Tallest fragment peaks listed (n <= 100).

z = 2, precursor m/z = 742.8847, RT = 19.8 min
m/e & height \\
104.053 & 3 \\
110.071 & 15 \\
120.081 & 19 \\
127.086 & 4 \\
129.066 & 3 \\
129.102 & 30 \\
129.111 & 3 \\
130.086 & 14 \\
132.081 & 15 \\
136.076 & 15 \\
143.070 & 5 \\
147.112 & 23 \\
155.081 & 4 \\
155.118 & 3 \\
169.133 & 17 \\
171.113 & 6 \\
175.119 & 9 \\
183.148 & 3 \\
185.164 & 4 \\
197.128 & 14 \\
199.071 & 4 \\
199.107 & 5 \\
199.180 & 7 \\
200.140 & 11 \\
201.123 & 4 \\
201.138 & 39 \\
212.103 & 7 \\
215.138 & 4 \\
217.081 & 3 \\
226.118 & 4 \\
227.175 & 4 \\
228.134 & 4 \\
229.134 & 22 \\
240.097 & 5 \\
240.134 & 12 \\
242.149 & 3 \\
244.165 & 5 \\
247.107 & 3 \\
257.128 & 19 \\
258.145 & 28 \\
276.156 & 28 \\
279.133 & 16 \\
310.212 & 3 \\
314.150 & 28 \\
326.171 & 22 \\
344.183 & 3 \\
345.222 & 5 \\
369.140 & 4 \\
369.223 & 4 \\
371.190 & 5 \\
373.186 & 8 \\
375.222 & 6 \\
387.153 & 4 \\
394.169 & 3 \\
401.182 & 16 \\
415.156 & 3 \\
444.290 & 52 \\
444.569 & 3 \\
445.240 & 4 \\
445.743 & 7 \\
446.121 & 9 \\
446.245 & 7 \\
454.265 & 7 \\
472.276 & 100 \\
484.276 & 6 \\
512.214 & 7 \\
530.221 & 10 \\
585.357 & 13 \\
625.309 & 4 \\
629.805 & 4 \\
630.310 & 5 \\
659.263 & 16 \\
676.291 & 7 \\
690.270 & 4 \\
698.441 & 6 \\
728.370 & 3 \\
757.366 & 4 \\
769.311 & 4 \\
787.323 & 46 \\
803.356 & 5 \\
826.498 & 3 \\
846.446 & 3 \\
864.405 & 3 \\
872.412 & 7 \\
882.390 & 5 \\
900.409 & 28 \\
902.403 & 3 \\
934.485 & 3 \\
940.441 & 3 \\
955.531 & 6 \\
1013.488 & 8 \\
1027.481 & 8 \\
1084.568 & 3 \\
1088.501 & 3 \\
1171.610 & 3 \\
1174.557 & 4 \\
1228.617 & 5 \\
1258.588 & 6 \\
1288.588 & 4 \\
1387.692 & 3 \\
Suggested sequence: KEITIRGEHC(cam)NK - moderate, 80%
Fragment assignments:
mz,ion
110.071,immonium H
129.102,y1-H2O
129.111,immonium R
130.086,y1-NH3
147.112,y1
240.134,b2-H2O
258.145,b2
326.171,internal EIT-H2O
344.183,internal EIT
454.265,b4-H2O
472.276,b4
585.357,b5
882.390,y7-H2O
900.409,y7
1013.488,y8

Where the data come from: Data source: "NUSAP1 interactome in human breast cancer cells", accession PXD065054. The sample was taken from Homo sapiens. Recorded for this sample: strain: MDA-MB-231; material: cell lysate; genotype: stable Flag-NUSAP1 expression; health: triple-negative breast cancer; treatment: MG132; dose: 10 µM; time: 6 h; extract: anti-Flag immunoprecipitation. Protease for the digest: trypsin. The measurements used Q Exactive HF as the mass spectrometer and HCD for fragmentation.